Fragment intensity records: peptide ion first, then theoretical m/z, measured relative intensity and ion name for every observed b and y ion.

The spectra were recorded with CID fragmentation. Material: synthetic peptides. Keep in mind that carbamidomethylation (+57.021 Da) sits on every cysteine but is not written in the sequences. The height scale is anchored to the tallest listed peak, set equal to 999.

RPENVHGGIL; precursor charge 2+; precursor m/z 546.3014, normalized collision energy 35
```text
245.186 18 [y_2]
254.161 30 [b_2]
302.207 3 [y_3]
355.203 1 [y_7++]
359.229 18 [y_4]
367.191 127 [b_6++]
383.204 21 [b_3]
395.701 127 [b_7++]
424.212 815 [b_8++]
468.251 2 [y_9++]
480.754 999 [b_9++]
496.288 75 [y_5]
497.247 35 [b_4]
595.356 10 [y_6]
596.315 132 [b_5]
709.399 16 [y_7]
733.374 247 [b_6]
790.395 19 [b_7]
838.442 14 [y_8]
847.417 35 [b_8]
935.495 13 [y_9]
960.501 6 [b_9]
```

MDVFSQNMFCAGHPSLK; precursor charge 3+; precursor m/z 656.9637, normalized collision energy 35
```text
247.075 163 [b_2]
260.197 9 [y_2]
291.174 3 [y_5++]
319.685 2 [y_6++]
346.143 153 [b_3]
347.229 21 [y_3]
355.203 79 [y_7++]
435.219 25 [y_8++]
444.282 55 [y_4]
493.212 32 [b_4]
574.273 45 [y_10++]
580.244 34 [b_5]
581.341 25 [y_5]
631.294 65 [y_11++]
638.362 79 [y_6]
695.324 93 [y_12++]
708.302 25 [b_6]
709.399 11 [y_7]
738.840 581 [y_13++]
763.305 159 [b_13++]
811.831 10 [b_14++]
812.374 999 [y_14++]
822.345 9 [b_7]
861.908 679 [y_15++]
869.430 31 [y_8]
911.889 18 [b_16++]
919.422 451 [y_16++]
953.386 14 [b_8]
1016.498 8 [y_9]
1100.454 12 [b_9]
1147.539 2 [y_10]
1260.485 2 [b_10]
1261.582 3 [y_11]
```

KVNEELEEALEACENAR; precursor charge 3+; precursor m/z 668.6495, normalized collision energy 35
```text
228.171 12 [b_2]
236.132 2 [b_4++]
245.124 20 [y_4++]
246.156 100 [y_2]
325.140 81 [y_5++]
342.214 20 [b_3]
357.195 16 [b_6++]
360.199 316 [y_3]
360.658 316 [y_6++]
425.180 93 [y_7++]
471.256 79 [b_4]
481.722 146 [y_8++]
486.238 113 [b_8++]
489.242 390 [y_4]
517.240 38 [y_9++]
578.298 819 [b_10++]
600.299 93 [b_5]
642.820 888 [b_11++]
649.272 999 [y_5]
678.338 317 [b_12++]
702.825 94 [y_12++]
713.383 118 [b_6]
720.309 877 [y_6]
758.353 433 [b_13++]
767.346 82 [y_13++]
822.875 204 [b_14++]
842.425 101 [b_7]
849.352 679 [y_7]
879.896 255 [b_15++]
888.889 284 [y_15++]
938.423 43 [y_16++]
962.436 125 [y_8]
971.468 143 [b_8]
1033.473 43 [y_9]
1042.505 391 [b_9]
1155.589 142 [b_10]
1162.516 13 [y_10]
1284.632 71 [b_11]
1291.558 2 [y_11]
1355.669 44 [b_12]
1533.685 3 [y_13]
```